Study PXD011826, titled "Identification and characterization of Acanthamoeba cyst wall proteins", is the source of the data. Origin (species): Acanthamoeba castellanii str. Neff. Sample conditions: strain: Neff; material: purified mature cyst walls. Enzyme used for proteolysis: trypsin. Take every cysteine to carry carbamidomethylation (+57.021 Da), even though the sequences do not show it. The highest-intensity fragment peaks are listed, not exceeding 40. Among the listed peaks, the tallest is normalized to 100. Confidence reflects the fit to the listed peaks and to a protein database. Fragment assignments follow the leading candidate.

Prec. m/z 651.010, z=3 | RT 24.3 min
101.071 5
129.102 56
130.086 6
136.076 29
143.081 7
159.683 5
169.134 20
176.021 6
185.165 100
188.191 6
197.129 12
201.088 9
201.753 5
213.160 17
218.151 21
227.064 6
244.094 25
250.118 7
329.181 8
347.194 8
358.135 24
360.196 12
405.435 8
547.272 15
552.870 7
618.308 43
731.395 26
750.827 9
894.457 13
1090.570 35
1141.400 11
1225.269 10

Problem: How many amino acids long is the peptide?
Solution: Residues: 17.

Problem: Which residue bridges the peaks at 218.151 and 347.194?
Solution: The gap is 129.043, which matches glutamate (E), residue mass 129.043.

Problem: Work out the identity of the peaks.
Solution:
218.15  y2+ +AK
347.19  y3+ +E
547.27  y5+ +AE
618.31  y6+ +A
731.40  y7+ +I
894.46  y8+ +Y
1090.57  y10+ +PV
213.16  b2+ +LV
129.10  y1-H2O+
130.09  y1-NH3+
329.18  y3-H2O+
185.17  a2+
143.08  internal-AA
169.13  internal-PV-CO
197.13  internal-PV
201.09  internal-AE
244.09  internal-DQ
358.14  internal-DQN
101.07  imm Q
136.08  imm Y

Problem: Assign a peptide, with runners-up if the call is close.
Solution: LVDQNYKPVYIAAEEAK
Confidence: almost certain, 99%

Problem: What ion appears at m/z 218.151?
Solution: Ion y2+ is the peak at m/z 218.151: the last 2 residues (AK), charge 1+.

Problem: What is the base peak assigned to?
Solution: m/z 185.165 is a2+: the first 2 residues (LV), charge 1+, minus CO.

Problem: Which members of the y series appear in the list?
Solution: y2, y3, y5, y6, y7, y8 and y10.

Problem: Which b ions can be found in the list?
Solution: b2.